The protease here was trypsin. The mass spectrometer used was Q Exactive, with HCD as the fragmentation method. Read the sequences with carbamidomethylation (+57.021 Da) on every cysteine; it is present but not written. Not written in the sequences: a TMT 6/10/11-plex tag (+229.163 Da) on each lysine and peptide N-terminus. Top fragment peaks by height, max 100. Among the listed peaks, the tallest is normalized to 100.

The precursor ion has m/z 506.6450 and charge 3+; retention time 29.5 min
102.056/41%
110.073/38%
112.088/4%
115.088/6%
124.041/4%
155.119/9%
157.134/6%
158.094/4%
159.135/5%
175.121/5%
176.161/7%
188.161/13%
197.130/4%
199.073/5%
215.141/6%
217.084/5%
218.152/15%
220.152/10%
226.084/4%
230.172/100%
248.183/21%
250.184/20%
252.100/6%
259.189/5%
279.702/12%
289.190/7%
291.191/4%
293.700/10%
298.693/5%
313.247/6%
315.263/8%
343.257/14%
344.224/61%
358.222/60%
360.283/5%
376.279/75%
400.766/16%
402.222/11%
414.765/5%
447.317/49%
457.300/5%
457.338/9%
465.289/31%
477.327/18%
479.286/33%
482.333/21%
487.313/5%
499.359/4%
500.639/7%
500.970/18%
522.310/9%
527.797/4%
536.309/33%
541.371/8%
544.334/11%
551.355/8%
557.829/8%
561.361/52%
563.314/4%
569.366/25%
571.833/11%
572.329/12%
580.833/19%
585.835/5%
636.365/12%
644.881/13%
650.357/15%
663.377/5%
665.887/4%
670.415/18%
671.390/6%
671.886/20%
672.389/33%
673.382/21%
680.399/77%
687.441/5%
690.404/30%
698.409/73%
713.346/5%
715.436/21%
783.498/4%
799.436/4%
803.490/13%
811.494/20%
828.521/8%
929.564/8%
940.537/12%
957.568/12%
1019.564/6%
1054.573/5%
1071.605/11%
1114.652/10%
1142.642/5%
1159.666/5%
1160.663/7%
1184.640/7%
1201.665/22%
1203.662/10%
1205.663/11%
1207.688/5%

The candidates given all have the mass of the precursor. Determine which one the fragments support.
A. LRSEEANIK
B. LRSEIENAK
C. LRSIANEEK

(B)
b and y ions with a match: 10 for A, 19 for B and 7 for C.

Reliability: 99%
Explained peaks: 230.17 tag ion, 376.28 y1, 698.41 b4-17, 358.22 b4^2, 561.36 y3, 447.32 y2, 102.06 Imm-E, 479.29 b6^2, 672.39 y4-18, 536.31 b7^2, 690.40 y4, 569.37 b3-17, 673.38 y4-17, 482.33 b2-17, 715.44 b4, 811.49 b5-17, 250.18 b2^2, 500.97 prec-17^3, 343.26 b1, 803.49 y5, 957.57 b6, 940.54 b6-17, 544.33 y3-17, 1071.61 b7, 1114.65 a8, 293.70 b3^2, 315.26 a1, 828.52 b5, 929.56 a6, 500.64 prec-18^3, 1019.56 y7, 414.77 b5^2, 1054.57 b7-17, 1142.64 b8, 687.44 a4, 217.08 int SE, 199.07 int SE-18, 112.09 Imm-R-17, 527.80 b7-17^2, 499.36 b2, 563.31 b8-17^2